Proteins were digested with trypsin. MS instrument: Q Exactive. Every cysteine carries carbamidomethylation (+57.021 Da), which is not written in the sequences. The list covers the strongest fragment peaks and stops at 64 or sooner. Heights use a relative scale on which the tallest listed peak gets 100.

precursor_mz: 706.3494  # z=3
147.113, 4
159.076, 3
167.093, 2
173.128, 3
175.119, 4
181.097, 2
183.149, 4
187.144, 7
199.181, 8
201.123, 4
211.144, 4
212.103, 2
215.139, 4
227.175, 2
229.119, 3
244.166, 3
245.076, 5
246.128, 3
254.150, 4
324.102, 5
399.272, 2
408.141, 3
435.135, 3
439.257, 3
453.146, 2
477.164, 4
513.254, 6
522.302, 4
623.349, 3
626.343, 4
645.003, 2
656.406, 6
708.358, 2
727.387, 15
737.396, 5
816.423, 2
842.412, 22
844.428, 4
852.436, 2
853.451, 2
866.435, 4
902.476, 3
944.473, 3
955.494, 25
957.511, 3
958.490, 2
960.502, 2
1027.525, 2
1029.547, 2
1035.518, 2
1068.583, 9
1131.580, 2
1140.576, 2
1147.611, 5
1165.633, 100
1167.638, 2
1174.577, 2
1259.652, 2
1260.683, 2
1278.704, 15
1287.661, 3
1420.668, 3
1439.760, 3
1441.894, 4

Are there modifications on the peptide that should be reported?
No, nothing to report.

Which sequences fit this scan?
GTIDEYCLPIIDTINSHR - 99%

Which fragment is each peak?
1165.633 y10, 955.494 y8, 842.412 y7, 727.387 y6, 1278.704 y11, 1068.583 y9, 199.181 II-CO internal, 187.144 TI-CO internal, 513.254 y4, 324.102 YC internal, 1147.611 y10-H2O, 245.076 DE internal, 183.149 LP-CO internal, 215.139 TI internal, 626.343 y5, 175.119 y1, 254.150 b3-H2O, 201.123 ID-CO internal, 211.144 LP internal, 229.119 ID internal, 408.141 DEY internal, 439.257 PIID internal, 435.135 EYC-H2O internal, 159.076 b2, 244.166 a3, 227.175 II internal, 453.146 EYC internal

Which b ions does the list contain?
b2.

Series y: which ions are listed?
y1, y4, y5, y6, y7, y8, y9, y10 and y11.